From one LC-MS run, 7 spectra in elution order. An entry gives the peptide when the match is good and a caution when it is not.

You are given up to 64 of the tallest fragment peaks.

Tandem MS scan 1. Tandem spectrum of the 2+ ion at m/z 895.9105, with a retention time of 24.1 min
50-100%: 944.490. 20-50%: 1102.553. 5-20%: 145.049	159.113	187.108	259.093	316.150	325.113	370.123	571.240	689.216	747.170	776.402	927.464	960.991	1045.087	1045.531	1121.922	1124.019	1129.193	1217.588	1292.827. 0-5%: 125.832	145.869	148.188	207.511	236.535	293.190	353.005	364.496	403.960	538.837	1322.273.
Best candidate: SVEEEDGTPASSGNQKR
Posterior probability: 0.90
Formula: C70H115N23O32
Calculated mass: 1789.8078 Da
Precursor mass error: -0.8 ppm
Share of listed intensity explained: 61%
Protein: phospholipid:diacylglycerol acyltransferase (LOC112275614, A0A2K1L2C7)
Measured neutral mass: 1789.806 Da
Fragment assignments: a2 = 159.113; b2 = 187.108; int. EE = 259.093; b3 = 316.150; y7 = 776.402; y9-NH3 = 927.464; y9 = 944.490; y10 = 1045.531; y11 = 1102.553; y12 = 1217.588

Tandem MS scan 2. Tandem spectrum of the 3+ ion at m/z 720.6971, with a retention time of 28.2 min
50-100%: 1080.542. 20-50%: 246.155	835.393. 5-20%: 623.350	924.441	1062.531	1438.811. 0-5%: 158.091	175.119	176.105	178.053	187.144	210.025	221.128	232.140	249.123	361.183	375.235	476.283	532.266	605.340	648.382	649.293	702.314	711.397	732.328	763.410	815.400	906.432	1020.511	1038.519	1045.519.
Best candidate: no reliable match
Measured neutral mass: 2159.069 Da

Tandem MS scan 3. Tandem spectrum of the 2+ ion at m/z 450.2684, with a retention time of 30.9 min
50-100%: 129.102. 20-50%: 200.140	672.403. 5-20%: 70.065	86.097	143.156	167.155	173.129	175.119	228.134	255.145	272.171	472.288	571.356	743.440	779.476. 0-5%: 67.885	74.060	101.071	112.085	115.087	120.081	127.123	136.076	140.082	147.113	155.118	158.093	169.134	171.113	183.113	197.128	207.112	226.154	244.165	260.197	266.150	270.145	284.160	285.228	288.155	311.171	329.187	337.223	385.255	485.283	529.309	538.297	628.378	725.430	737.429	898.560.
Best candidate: KADSIIPR
Posterior probability: 0.55
Measured neutral mass: 898.522 Da
Fragment assignments: imm(P) = 70.065; imm(L/I) = 86.097; y1-NH3 = 158.093; y1 = 175.119; b2-NH3 = 183.113; b2 = 200.140; y2-NH3 = 255.145; y2 = 272.171; y3 = 385.255; b6 = 628.378; b7 = 725.430

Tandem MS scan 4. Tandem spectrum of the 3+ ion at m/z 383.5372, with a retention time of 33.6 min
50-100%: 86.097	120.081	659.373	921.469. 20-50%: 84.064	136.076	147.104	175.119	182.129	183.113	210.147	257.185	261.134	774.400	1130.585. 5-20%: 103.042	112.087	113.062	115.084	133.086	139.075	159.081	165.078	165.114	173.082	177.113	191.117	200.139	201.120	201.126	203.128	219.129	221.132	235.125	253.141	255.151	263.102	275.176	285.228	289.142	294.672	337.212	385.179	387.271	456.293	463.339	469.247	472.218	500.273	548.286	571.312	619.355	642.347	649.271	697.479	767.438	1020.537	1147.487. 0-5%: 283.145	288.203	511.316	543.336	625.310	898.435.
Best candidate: QVFDAAWRR
Posterior probability: 0.99
Formula: C52H77N17O13
Calculated mass: 1147.5887 Da
Precursor mass error: +1.0 ppm
Share of listed intensity explained: 38%
Protein: NAD(P)-binding domain-containing protein (LOC112277312, A0A2K1IDM6)
Measured neutral mass: 1147.590 Da
Fragment assignments: imm(R-NH3) = 112.087; imm(F) = 120.081; y1 = 175.119; a2 = 200.139; y4++ = 294.672; b4-H2O = 472.218; y3-NH3 = 500.273; y4-NH3 = 571.312; y5-NH3 = 642.347; y5 = 659.373; y6 = 774.400; y7 = 921.469; y8 = 1020.537

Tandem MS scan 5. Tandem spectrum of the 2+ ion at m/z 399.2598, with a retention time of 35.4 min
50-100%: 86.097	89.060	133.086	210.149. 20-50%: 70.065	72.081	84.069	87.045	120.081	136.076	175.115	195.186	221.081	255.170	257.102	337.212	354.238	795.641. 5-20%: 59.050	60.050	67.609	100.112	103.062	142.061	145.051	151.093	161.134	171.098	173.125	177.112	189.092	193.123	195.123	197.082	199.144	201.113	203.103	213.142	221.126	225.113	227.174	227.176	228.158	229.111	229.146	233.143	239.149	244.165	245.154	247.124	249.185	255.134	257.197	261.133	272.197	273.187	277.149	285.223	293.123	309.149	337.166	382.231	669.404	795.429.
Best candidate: none found
Measured neutral mass: 796.505 Da

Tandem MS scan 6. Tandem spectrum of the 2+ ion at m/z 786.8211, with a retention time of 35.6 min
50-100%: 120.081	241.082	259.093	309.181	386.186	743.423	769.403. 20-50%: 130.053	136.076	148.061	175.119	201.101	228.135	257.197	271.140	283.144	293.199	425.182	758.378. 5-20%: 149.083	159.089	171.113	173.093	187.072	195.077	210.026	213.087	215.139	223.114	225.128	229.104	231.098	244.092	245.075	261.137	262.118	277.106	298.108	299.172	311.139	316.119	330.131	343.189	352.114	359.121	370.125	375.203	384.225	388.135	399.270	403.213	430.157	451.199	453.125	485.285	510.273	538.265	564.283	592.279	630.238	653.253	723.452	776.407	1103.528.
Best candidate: YFNIADQDAEEEE
Posterior probability: 0.85
Formula: C67H93N15O29
Calculated mass: 1571.6264 Da
Precursor mass error: +0.8 ppm
Share of listed intensity explained: 31%
Protein: Large ribosomal subunit protein eL22 (LOC112288714, A0A2K1JSX2)
Measured neutral mass: 1571.628 Da
Fragment assignments: imm(F) = 120.081; imm(Y) = 136.076; y1 = 148.061; y2-H2O = 259.093; y2 = 277.106; a2 = 283.144; int. NIA = 299.172; b2 = 311.139; int. AEE = 330.131; int. DQD = 359.121; int. FNI = 375.203; y3-H2O = 388.135; b3 = 425.182; int. ADQD = 430.157; a4 = 510.273; b4 = 538.265; b5-NH3 = 592.279

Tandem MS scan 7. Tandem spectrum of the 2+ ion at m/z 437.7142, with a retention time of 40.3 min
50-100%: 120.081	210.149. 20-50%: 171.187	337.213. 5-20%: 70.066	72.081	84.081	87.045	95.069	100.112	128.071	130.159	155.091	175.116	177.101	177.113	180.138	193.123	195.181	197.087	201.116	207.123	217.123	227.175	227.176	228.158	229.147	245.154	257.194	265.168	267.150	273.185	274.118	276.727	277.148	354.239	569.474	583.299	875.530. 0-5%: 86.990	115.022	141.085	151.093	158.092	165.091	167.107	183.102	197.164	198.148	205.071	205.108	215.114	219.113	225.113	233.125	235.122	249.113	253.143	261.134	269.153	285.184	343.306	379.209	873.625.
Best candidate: GSFFGFGR
Posterior probability: 0.30
Measured neutral mass: 873.414 Da
Fragment assignments: imm(F) = 120.081; y1-NH3 = 158.092; y1 = 175.116; y2-NH3 = 215.114; b3-H2O = 274.118; y3 = 379.209; y5 = 583.299

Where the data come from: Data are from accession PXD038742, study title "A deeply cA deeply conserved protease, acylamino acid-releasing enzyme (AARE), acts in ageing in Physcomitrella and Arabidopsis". The study examines the role of acylamino acid-releasing enzymes (AARE), proteases acting on oxidized proteins, in plant ageing in the moss Physcomitrella and in Arabidopsis. Proteomics here covers immunoprecipitations of Citrine-tagged PpAARE isoforms from Physcomitrella protonema to identify the tagged protein and its interaction partners, including other AARE isoforms. Recorded for this sample: organism: Physcomitrella patens. Digestion enzyme: trypsin. What were the spectra measured on? Q Exactive.